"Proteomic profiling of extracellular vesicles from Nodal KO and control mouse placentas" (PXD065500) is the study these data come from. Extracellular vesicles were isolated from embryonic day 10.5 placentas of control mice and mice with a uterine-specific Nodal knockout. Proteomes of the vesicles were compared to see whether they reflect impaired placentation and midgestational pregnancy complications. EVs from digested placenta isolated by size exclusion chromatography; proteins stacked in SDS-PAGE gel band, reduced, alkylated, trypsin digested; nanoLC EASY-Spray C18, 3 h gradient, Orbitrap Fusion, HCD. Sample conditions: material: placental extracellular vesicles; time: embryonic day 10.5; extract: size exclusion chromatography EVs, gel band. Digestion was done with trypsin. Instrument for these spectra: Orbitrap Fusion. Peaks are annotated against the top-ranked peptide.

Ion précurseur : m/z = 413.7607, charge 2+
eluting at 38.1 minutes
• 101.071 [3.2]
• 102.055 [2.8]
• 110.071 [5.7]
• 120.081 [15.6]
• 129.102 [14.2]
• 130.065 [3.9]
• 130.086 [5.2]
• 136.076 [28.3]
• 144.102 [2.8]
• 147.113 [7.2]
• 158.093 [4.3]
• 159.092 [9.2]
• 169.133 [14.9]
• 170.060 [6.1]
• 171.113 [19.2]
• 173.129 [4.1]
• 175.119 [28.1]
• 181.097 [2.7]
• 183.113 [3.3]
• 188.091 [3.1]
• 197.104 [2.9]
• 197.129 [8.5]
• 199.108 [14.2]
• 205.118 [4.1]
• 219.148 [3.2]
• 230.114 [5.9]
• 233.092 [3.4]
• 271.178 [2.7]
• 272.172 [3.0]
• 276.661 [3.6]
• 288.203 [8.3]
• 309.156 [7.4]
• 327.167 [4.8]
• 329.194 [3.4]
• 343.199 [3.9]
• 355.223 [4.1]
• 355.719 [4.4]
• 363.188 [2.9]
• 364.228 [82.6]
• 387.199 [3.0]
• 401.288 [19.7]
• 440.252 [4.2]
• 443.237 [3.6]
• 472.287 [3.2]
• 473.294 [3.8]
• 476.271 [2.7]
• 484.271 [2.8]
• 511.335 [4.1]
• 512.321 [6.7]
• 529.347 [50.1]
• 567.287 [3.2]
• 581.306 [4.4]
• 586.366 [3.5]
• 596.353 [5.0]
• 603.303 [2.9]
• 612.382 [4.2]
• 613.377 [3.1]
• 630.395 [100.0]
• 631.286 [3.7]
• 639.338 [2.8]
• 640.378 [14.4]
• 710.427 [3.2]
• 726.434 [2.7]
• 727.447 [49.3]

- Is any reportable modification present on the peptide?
  No reportable modification.

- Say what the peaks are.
  175.119 y1 +R
288.203 y2 +L
401.288 y3 +L
529.347 y4 +Q
630.395 y5 +T
727.447 y6 +P
364.228 y6^2
197.129 b2 +VP
158.093 y1-NH3
271.178 y2-NH3
511.335 y4-H2O
512.321 y4-NH3
612.382 y5-H2O
710.427 y6-NH3
355.223 y6-H2O^2
169.133 a2
171.113 int. PT-CO
181.097 int. PT-H2O
199.108 int. PT
230.114 int. TQ
309.156 int. PTQ-H2O
327.167 int. PTQ
343.199 int. TQL
440.252 int. PTQL
101.071 imm. Q
613.377 y5-H2O 13C

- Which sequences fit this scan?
  VPTQLLR 99%

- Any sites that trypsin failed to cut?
  Missed sites: 0.

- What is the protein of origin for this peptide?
  Vascular endothelial growth factor receptor 3 (Flt4, P35917), residues 193 to 199.

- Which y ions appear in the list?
  y1, y2, y3, y4, y5 and y6.

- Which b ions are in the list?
  b2.